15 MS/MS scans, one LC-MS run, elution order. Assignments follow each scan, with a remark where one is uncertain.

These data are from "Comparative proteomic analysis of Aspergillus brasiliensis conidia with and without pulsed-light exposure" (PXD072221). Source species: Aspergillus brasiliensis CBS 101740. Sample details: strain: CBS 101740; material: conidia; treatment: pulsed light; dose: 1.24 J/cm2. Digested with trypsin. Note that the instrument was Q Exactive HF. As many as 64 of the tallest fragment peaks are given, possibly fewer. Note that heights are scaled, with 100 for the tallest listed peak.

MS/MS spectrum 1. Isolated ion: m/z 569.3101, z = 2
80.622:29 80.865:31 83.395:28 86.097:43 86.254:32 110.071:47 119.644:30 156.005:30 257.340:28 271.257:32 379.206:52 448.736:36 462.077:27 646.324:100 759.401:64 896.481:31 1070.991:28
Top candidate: IQHIANTNAR, 90%
Molecular formula: C47H80N18O15; Bond coverage: 3 of 9; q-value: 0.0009; Protein match: Eisosome protein 1 (ASPBRDRAFT_45014, A0A1L9UGF9); Protein's organism: Aspergillus brasiliensis
Annotated peaks: 646.324 y6, 759.401 y7, 379.206 b3, 110.071 Imm-H, 86.097 Imm-L/I, 448.736 y8++

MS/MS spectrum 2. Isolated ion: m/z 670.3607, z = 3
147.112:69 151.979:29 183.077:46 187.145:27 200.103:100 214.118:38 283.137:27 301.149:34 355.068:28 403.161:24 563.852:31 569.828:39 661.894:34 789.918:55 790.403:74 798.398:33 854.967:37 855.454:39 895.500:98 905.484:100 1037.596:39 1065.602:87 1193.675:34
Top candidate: AQTLQEAEDKHKEAVALK, 90%
Molecular formula: C86H145N25O30; Bond coverage: 4 of 17; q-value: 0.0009; Protein match: Eukaryotic translation initiation factor 3 subunit A (TIF32, A0A1L9UTE8); Protein's organism: Aspergillus brasiliensis
Annotated peaks: 905.484 y16++, 200.103 b2, 147.112 y1, 183.077 b2-NH3, 569.828 y10++, 854.967 y15++, 301.149 b3, 283.137 b3-H2O

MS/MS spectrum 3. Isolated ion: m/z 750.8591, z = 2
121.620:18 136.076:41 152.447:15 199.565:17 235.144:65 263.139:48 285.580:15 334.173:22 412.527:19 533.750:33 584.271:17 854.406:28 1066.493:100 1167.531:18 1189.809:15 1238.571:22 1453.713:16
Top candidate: VYATPDQDIEHGR, 90%
Molecular formula: C64H97N19O23; Bond coverage: 4 of 12; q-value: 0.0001; Protein match: Aminopeptidase (ASPBRDRAFT_55767, A0A1L9UHS6); Protein's organism: Aspergillus brasiliensis
Annotated peaks: 1066.493 y9, 235.144 a2, 263.139 b2, 136.076 Imm-Y, 533.750 y9++, 854.406 y7, 334.173 b3, 1238.571 y11, 1167.531 y10, 584.271 y10++

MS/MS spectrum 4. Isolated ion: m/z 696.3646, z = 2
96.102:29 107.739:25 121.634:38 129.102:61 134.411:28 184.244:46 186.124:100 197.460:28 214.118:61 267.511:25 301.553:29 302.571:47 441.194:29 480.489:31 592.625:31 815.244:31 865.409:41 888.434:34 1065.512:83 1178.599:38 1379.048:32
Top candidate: NVISIEMHHGVR, 90%
Molecular formula: C59H98N20O17S; Bond coverage: 3 of 11; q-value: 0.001; Protein match: Large ribosomal subunit protein uL6 alpha-beta domain-containing protein (ASPBRDRAFT_41871, A0A1L9UQW2); Protein's organism: Aspergillus brasiliensis
Annotated peaks: 186.124 a2, 1065.512 y9, 214.118 b2, 865.409 y7, 1178.599 y10

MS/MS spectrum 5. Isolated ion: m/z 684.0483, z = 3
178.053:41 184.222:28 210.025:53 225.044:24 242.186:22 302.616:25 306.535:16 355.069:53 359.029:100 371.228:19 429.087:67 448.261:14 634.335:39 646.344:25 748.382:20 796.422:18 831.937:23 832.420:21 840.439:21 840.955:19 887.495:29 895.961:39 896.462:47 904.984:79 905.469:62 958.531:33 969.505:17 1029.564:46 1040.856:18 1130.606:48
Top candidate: LKEALDIHTAAVIERNEK, 90%
Molecular formula: C89H152N26O29; Bond coverage: 8 of 17; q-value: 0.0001; Protein match: Sphingolipid long chain base-responsive protein LSP1 (ASPBRDRAFT_25232, A0A1L9V0Y8); Protein's organism: Aspergillus brasiliensis
Annotated peaks: 904.984 y16++, 1130.606 y10, 896.462 y16-NH3++, 1029.564 y9, 895.961 y16-H2O++, 634.335 y11++, 958.531 y8, 887.495 y7, 831.937 y15-NH3++, 242.186 b2, 748.382 y13++, 371.228 b3, 796.422 y14-NH3++

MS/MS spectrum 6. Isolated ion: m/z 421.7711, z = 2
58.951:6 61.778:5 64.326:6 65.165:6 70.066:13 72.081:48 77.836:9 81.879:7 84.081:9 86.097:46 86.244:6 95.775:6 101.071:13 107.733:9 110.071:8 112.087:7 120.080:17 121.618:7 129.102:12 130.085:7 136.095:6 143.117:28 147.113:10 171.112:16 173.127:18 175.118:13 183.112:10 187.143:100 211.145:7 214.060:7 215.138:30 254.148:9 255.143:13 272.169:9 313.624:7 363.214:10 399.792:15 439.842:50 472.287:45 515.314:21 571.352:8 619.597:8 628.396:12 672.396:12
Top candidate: TILPTVAK, 85%
Molecular formula: C39H71N9O11; Bond coverage: 3 of 7; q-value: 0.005; Protein match: glutamate-5-semialdehyde dehydrogenase (ASPBRDRAFT_135571, A0A1L9U755); Protein's organism: Aspergillus brasiliensis
Annotated peaks: 187.143 a2, 72.081 Imm-V, 86.097 Imm-L/I, 215.138 b2, 143.117 internal VA-CO, 515.314 y5, 171.112 internal VA, 70.066 Imm-P, 628.396 y6, 129.102 y1-H2O, 147.113 y1, 84.081 Imm-K-NH3, 211.145 internal LP, 130.085 y1-NH3

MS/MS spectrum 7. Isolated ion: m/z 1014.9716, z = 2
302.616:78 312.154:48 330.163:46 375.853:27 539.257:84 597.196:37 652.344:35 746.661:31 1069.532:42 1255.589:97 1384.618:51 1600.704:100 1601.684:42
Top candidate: VTEVSEEGENTTTISNYR, 90%
Molecular formula: C83H133N23O36; Bond coverage: 7 of 17; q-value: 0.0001; Protein match: Mannitol-1-phosphate 5-dehydrogenase (ASPBRDRAFT_117349, A0A1L9UX80); Protein's organism: Aspergillus brasiliensis
Annotated peaks: 1600.704 y14, 1255.589 y11, 539.257 y4, 1384.618 y12, 312.154 b3-H2O, 330.163 b3, 1069.532 y9, 652.344 y5

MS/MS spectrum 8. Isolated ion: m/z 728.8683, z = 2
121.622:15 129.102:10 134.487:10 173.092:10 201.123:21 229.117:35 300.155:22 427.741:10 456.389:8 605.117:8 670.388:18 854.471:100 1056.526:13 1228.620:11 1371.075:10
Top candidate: VEATSDPSPLDAVR, 90%
Molecular formula: C61H101N17O24; Bond coverage: 5 of 13; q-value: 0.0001; Protein match: Surfeit locus protein 4 (ASPBRDRAFT_121572, A0A1L9UQF8); Protein's organism: Aspergillus brasiliensis
Annotated peaks: 854.471 y8, 229.117 b2, 300.155 b3, 201.123 a2, 670.388 y6, 1056.526 y10, 1228.620 y12, 173.092 internal AT, 427.741 y8++

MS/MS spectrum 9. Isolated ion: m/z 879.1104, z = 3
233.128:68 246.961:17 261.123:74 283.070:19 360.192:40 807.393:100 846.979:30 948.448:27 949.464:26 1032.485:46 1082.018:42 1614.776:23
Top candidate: IVPYVAYTDPQFGHVGLHEHEAR, 60%
Annotated peaks: 807.393 y14++, 261.123 internal PY, 233.128 internal PY-CO, 1032.485 y18++, 1082.018 y19++, 360.192 internal VPY, 948.448 y8

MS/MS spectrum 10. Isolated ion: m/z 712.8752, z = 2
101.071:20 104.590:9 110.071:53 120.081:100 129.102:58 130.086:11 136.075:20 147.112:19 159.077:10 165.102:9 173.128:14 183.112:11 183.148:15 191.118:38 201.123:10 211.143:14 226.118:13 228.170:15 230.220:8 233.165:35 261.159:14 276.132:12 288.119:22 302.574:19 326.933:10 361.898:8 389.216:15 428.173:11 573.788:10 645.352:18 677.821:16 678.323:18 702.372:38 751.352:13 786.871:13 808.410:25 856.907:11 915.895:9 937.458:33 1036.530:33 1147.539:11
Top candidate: IFQVEYAQEAVK, 99%
Molecular formula: C66H101N15O20; Bond coverage: 6 of 11; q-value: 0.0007; Protein match: Proteasome subunit alpha type (ASPBRDRAFT_132236, A0A1L9UC06); Protein's organism: Aspergillus brasiliensis
Annotated peaks: 120.081 Imm-F, 129.102 y1-H2O, 233.165 a2, 937.458 y8, 1036.530 y9, 808.410 y7, 101.071 Imm-Q, 136.075 Imm-Y, 147.112 y1, 645.352 y6, 389.216 b3, 228.170 y2-H2O, 261.159 b2, 130.086 y1-NH3, 573.788 y10-H2O++

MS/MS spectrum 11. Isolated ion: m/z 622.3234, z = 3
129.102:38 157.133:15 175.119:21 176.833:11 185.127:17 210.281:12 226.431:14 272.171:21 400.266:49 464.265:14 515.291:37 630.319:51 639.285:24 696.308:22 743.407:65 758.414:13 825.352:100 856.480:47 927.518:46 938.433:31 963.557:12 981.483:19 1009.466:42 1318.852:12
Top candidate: RGDYFGELALLDDKPR, 99%
Molecular formula: C83H129N23O26; Bond coverage: 11 of 15; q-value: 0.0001; Protein match: cAMP-dependent protein kinase regulatory subunit (ASPBRDRAFT_43348, A0A1L9UJU7); Protein's organism: Aspergillus brasiliensis
Annotated peaks: 825.352 b7, 743.407 y6, 630.319 y5, 400.266 y3, 856.480 y7, 927.518 y8, 1009.466 b9, 515.291 y4, 938.433 b8, 639.285 b5, 696.308 b6, 272.171 y2, 175.119 y1, 185.127 internal LA, 157.133 internal LA-CO, 464.265 y8++

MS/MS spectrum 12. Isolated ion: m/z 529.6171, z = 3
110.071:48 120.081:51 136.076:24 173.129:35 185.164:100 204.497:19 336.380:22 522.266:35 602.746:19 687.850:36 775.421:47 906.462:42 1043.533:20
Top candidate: VISLMHMVVDTVSR, 90%
Molecular formula: C68H119N19O20S2; Bond coverage: 4 of 13; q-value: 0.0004; Protein match: Glucose-methanol-choline oxidoreductase N-terminal domain-containing protein (ASPBRDRAFT_134278, A0A1L9U9G4); Protein's organism: Aspergillus brasiliensis
Annotated peaks: 185.164 a2, 110.071 Imm-H, 775.421 y7, 906.462 y8, 687.850 y12++, 522.266 y9++, 1043.533 y9

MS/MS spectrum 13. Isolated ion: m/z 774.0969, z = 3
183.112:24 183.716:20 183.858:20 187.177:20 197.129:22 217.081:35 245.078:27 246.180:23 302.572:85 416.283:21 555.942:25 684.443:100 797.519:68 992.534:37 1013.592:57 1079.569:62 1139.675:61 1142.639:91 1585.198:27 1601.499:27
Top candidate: RILTSILTDEVSNLDSFGIVK, 90%
Molecular formula: C103H174N26O34; Bond coverage: 8 of 20; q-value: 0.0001; Protein match: ER membrane protein complex subunit 1 (ASPBRDRAFT_150537, A0A1L9ULJ4); Protein's organism: Aspergillus brasiliensis
Annotated peaks: 684.443 b6, 1142.639 b10, 797.519 b7, 1079.569 y10, 1013.592 b9, 992.534 y9, 217.081 internal TD, 246.180 y2, 416.283 y4

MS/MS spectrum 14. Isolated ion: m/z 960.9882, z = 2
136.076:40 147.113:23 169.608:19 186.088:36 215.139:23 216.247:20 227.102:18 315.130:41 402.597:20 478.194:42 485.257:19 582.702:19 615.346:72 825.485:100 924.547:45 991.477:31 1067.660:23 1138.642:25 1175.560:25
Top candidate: [+42.0106]-SANYSFADVVPLPNSAVK, 90%
Molecular formula: C87H133N21O28; Bond coverage: 7 of 17; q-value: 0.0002; Protein match: D-xylose reductase [NAD(P)H] (ASPBRDRAFT_78137, A0A1L9U8C0); Protein's organism: Aspergillus brasiliensis
Annotated peaks: 825.485 y8, 615.346 y6, 924.547 y9, 478.194 b4, 315.130 b3, 136.076 Imm-Y, 186.088 internal AN, 1138.642 y11, 147.113 y1

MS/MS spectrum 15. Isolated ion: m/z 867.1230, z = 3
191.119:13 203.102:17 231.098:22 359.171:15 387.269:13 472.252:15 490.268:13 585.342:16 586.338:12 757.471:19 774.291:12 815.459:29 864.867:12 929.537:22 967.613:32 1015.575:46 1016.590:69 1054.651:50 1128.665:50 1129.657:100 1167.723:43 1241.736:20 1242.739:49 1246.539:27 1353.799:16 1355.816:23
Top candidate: TETSEDEIAGNVWISPLLALELAK, 90%
Molecular formula: C116H187N27O40; Bond coverage: 6 of 23; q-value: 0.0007; Protein match: Cell pattern formation-associated protein stuA (ASPBRDRAFT_56394, A0A1L9UG18); Protein's organism: Aspergillus brasiliensis
Annotated peaks: 1054.651 y10, 1167.723 y11, 967.613 y9, 1246.539 b12, 231.098 b2, 757.471 y7, 203.102 a2, 1353.799 y12, 774.291 b7-H2O
Likely also present: AFGTLILSIEALDVLR [z=2] - 387.269 y3, 815.459 y7, 1015.575 y9, 1241.736 y11